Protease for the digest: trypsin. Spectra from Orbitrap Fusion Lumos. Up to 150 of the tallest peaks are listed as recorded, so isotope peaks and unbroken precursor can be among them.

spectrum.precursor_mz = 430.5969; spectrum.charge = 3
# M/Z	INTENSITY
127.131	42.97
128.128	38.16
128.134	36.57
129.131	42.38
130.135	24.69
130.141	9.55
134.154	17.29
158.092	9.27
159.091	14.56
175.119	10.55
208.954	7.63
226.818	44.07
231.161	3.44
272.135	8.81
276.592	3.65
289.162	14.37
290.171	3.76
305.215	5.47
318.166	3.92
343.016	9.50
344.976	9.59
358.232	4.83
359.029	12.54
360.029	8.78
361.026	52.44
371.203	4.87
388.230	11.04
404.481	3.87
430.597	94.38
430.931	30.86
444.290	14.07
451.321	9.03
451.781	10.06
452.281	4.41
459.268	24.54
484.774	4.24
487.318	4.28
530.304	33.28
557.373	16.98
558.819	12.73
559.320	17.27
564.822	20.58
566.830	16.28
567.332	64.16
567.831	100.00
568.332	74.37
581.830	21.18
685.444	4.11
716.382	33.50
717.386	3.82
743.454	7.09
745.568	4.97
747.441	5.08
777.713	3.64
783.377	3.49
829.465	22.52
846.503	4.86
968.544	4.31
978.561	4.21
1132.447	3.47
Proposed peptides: {"(tmtpro)-RIWAAVGGR": "tentative, 50%", "(tmtpro)-RLWAAVGGR": "tentative, 50%"}
The I/L forms fit the peaks equally well.
Explained peaks, assuming the first:
127.131,reporter ion
128.128,reporter ion
128.134,reporter ion
129.131,reporter ion
130.135,reporter ion
130.141,reporter ion
134.154,reporter ion
158.092,y1-17
159.091,imm. W
175.119,y1
231.161,b1(2+)
272.135,y3-17
289.162,y3
305.215,intact tag
371.203,y4-17
388.230,y4
430.597,precursor(3+)
430.931,precursor(3+) M+1
451.781,b5(2+)
452.281,b5(2+) M+1
459.268,y5
530.304,y6
557.373,b2-17
716.382,y7
717.386,y7 M+1
743.454,b3-17
829.465,y8